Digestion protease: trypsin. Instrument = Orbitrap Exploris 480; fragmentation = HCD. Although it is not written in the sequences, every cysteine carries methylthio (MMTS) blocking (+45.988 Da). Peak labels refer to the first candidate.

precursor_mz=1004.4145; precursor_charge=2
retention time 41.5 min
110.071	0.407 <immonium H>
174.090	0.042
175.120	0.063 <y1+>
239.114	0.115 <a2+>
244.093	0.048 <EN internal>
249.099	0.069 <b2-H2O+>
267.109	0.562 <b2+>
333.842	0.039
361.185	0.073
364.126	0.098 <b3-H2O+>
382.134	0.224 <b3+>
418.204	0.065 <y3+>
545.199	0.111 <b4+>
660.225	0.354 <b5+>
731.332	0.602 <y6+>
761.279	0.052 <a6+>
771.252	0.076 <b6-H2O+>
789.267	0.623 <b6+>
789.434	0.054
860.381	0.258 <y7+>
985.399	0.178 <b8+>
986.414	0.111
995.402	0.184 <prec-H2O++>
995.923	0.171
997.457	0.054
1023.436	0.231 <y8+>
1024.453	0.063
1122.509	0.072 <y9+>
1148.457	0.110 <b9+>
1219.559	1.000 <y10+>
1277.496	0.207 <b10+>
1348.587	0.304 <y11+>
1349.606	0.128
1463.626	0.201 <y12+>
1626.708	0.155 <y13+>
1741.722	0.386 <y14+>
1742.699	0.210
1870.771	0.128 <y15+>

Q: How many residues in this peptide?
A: It has 16 residues.

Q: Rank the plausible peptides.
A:
- HEDYDEPVYEPSENER (prob. 99%)

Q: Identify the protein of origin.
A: Aspartate-beta-hydroxylase (Asph, A0ABK0M848), residues 273 to 288; it is shared, with other genes numbering 1.

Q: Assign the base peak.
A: Ion: y10+. m/z: 1219.559. Corresponds to the last 10 residues (PVYEPSENER), charge 1+.

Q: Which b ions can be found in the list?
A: b2, b3, b4, b5, b6, b8, b9 and b10.